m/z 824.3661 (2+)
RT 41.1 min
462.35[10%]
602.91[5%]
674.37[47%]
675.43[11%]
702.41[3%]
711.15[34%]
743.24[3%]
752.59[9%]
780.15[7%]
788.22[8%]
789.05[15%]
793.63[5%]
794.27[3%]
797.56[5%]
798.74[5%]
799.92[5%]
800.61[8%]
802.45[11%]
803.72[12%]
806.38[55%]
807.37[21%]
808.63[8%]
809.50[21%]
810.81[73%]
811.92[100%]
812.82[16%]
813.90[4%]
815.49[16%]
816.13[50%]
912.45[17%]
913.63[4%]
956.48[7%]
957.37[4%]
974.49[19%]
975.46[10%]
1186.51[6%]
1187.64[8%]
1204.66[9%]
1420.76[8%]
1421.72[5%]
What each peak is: 674.37 is y6; 711.15 is y12++; 809.50 is a7; 974.49 is b8; 912.45 is y8; 815.49 is parent-H2O++; 675.43 is y6 13C; 975.46 is b8 13C; 462.35 is y4; 1204.66 is y10; 1187.64 is y10-NH3; 1420.76 is y12; 956.48 is b8-H2O; 1421.72 is y12 13C; 602.91 is y10++; 913.63 is y8 13C; 957.37 is b8-H2O 13C
Candidate: NITDYETHPDNSNK
Reliability: 90%
Modifications: none
Chemical formula: C68H102N20O28
Precursor mass error: +0.2 ppm
Protein: Pre-mRNA-splicing helicase BRR2 (BRR2, P32639)
Neutral mass: 1646.718 Da
Order not shown by the fragments: N1-I2, T3-D4, Y5-E6, T7-H8, P9-D10, N11-K14

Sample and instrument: Biological source: Saccharomyces cerevisiae. Recorded for this sample: material: mother cells; treatment: alpha-factor synchronization; time: one cell cycle after G1 release; fraction: fraction 4. For digestion, trypsin was used. The experiment used LTQ Orbitrap as its mass spectrometer. Fragment m/z values are accurate only to about 0.5.